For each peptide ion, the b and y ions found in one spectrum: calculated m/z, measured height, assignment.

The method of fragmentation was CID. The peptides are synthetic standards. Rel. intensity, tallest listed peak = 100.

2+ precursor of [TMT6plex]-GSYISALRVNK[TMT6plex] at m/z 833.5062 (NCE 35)
287.192 9 b1
374.224 26 b2
376.276 26 y1
490.319 26 y2
508.824 38 y7 2+
537.287 74 b3
539.316 23 b8 2+
565.366 4 y8 2+
588.851 6 b9 2+
589.387 43 y3
645.872 79 b10 2+
646.898 34 y9 2+
650.371 64 b4
690.414 13 y10 2+
737.403 43 b5
745.488 34 y4
808.440 38 b6
858.572 25 y5
921.524 30 b7
929.609 30 y6
1016.641 100 y7
1077.625 32 b8
1129.725 43 y8
1176.694 11 b9
1290.737 26 b10
1292.789 36 y9
1379.821 19 y10

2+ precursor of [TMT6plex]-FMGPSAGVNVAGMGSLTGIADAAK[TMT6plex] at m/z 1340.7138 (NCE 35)
376.276 13 y1
377.239 4 b1
447.313 13 y2
508.279 15 b2
518.350 100 y3
565.301 24 b3
633.377 17 y4
662.353 1 b4
682.376 3 y12 2+
704.414 36 y5
749.385 21 b5
795.940 3 y15 2+
817.498 6 y6
820.422 26 b6
852.961 2 y16 2+
874.520 30 y7
877.444 35 b7
975.567 45 y8
976.512 44 b8
1010.041 2 y20 2+
1058.567 16 y21 2+
1087.078 13 y22 2+
1088.651 12 y9
1090.555 59 b9
1152.598 4 y23 2+
1175.683 17 y10
1189.624 63 b10
1232.705 60 y11
1260.661 95 b11
1317.682 21 b12
1363.745 10 y12
1420.767 92 y13
1448.723 25 b13
1491.804 76 y14
1505.744 10 b14
1590.872 24 y15
1592.776 11 b15
1704.915 47 y16
1705.860 34 b16
1803.984 10 y17
1806.908 11 b17
1861.005 42 y18
1863.929 4 b18
1932.042 6 y19
1977.014 20 b19

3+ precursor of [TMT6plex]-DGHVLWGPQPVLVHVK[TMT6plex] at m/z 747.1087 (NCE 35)
270.142 3 b3 2+
306.705 13 y3 2+
319.677 6 b4 2+
345.197 20 b1
356.239 4 y4 2+
376.276 85 y1
402.219 4 b2
412.781 6 y5 2+
462.316 3 y6 2+
469.258 12 b6 2+
475.344 48 y2
497.769 36 b7 2+
510.842 52 y7 2+
539.278 20 b3
546.295 20 b8 2+
574.871 4 y8 2+
610.325 94 b9 2+
612.403 100 y3
623.398 28 y9 2+
638.346 39 b4
651.908 59 y10 2+
658.851 19 b10 2+
708.385 88 b11 2+
711.471 96 y4
744.948 1 y11 2+
751.430 32 b5
764.927 68 b12 2+
801.490 26 y12 2+
814.462 51 b13 2+
824.556 41 y5
851.024 13 y13 2+
882.991 61 b14 2+
919.554 19 y14 2+
923.624 19 y6
932.525 72 b15 2+
937.509 72 b6
948.064 28 y15 2+
994.531 43 b7
1020.677 71 y7
1091.583 3 b8
1148.735 6 y8
1219.642 30 b9
1245.788 9 y9
1302.810 6 y10
1316.695 1 b10
1415.763 3 b11
1488.889 3 y11
1528.847 3 b12
1627.916 3 b13

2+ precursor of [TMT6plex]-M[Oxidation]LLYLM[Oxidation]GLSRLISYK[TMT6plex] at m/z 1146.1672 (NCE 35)
376.276 15 y1
377.206 2 b1
490.290 2 b2
539.339 12 y2
603.374 4 b3
604.882 1 y8 2+
626.371 24 y3
720.401 1 b10 2+
739.455 7 y4
766.437 3 b4
833.485 2 b12 2+
844.984 9 y12 2+
852.539 9 y5
877.001 9 b13 2+
879.521 6 b5
901.526 2 y13 2+
958.068 9 y14 2+
958.533 15 b14 2+
1008.640 5 y6
1026.557 8 b6
1083.578 100 b7
1095.672 20 y7
1196.662 4 b8
1208.756 5 y8
1265.778 7 y9
1412.813 4 y10
1439.795 1 b10
1525.897 7 y11
1552.879 3 b11
1665.963 9 b12
1688.961 3 y12
1752.995 4 b13
1802.045 2 y13
1915.129 4 y14
1916.059 9 b14

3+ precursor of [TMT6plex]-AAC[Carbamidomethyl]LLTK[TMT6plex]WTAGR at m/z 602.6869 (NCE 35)
175.119 2 y1
232.140 4 y2
301.207 20 b1
303.178 29 y3
372.244 18 b2
404.225 11 y4
474.285 22 y6 2+
524.809 29 y7 2+
532.275 27 b3
581.351 73 y8 2+
590.305 42 y5
608.878 40 b7 2+
637.893 16 y9 2+
645.359 69 b4
701.918 38 b8 2+
717.908 13 y10 2+
752.442 51 b9 2+
753.427 67 y11 2+
758.443 40 b5
787.960 24 b10 2+
816.471 100 b11 2+
859.491 11 b6
947.562 5 y6
1048.610 27 y7

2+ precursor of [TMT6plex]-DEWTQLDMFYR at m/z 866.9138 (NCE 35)
338.182 2 y2
345.197 16 b1
474.240 20 b2
485.251 3 y3
486.734 1 y7 2+
616.291 100 y4
660.319 15 b3
731.318 11 y5
761.367 11 b4
844.402 21 y6
889.425 15 b5
972.461 7 y7
1002.509 11 b6
1073.508 15 y8
1117.536 94 b7
1248.577 11 b8
1259.588 19 y9
1388.630 12 y10
1395.645 8 b9
1558.708 5 b10

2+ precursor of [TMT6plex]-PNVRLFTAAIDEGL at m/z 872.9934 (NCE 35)
529.321 1 b7 2+
564.840 3 b8 2+
600.359 9 b9 2+
656.901 12 b10 2+
696.435 1 b4
714.414 100 b11 2+
778.935 29 b12 2+
807.446 22 b13 2+
809.519 1 b5
956.588 2 b6
1057.636 1 b7
1128.673 2 b8
1199.710 5 b9
1312.794 3 b10
1427.821 1 b11

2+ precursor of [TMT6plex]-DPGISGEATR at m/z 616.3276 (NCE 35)
175.119 1 y1
276.167 1 y2
345.197 69 b1
347.204 13 y3
442.250 2 b2
444.233 1 y9 2+
499.271 6 b3
533.268 2 y5
699.387 4 b5
733.384 3 y7
756.409 3 b6
790.405 3 y8
885.452 17 b7
887.458 100 y9
956.489 7 b8
1057.536 6 b9